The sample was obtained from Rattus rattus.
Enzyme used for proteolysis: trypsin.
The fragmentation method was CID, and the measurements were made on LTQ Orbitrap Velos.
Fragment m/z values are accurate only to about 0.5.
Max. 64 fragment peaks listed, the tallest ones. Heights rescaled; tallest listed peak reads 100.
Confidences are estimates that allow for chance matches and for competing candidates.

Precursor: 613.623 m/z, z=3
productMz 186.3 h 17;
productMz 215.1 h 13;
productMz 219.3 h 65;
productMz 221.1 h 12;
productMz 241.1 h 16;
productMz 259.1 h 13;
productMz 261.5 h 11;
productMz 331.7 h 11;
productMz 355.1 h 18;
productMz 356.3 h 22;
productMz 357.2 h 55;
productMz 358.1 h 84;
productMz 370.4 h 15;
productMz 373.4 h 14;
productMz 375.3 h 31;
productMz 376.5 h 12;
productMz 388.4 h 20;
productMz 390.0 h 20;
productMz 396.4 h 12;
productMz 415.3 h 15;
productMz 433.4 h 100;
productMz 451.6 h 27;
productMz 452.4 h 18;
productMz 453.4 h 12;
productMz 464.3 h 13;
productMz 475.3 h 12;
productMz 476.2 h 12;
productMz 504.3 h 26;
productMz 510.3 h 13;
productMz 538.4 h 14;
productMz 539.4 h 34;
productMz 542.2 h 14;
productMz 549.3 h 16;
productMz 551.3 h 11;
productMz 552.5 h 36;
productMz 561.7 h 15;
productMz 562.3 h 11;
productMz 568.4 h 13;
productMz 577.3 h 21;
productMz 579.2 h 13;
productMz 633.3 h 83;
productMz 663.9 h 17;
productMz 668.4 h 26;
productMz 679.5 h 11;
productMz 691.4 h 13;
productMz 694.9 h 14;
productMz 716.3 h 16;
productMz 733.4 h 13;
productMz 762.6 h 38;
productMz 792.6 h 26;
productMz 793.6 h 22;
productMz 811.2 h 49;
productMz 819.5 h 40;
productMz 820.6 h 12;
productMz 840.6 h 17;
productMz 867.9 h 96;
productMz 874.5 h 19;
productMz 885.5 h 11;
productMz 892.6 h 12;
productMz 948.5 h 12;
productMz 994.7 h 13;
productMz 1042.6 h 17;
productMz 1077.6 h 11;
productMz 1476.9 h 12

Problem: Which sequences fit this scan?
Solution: [+304.2054]-QQEEEEEEERLS (confidence 0.99)

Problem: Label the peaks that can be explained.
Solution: {"b1": 433.4, "b11 2+": 867.9, "y5": 633.3, "y2": 219.3, "b10 2+": 811.2, "b4": 819.5, "y6": 762.6, "b6 2+": 539.4, "y3": 375.3, "y4": 504.3, "b8 2+": 668.4, "b4 M+1": 820.6, "b5": 948.5, "b6": 1077.6}

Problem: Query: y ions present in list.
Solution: y2, y3, y4, y5 and y6.

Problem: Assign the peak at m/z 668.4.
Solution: Ion b8 2+ is the peak at m/z 668.4: the first 8 residues (QQEEEEEE), charge 2+.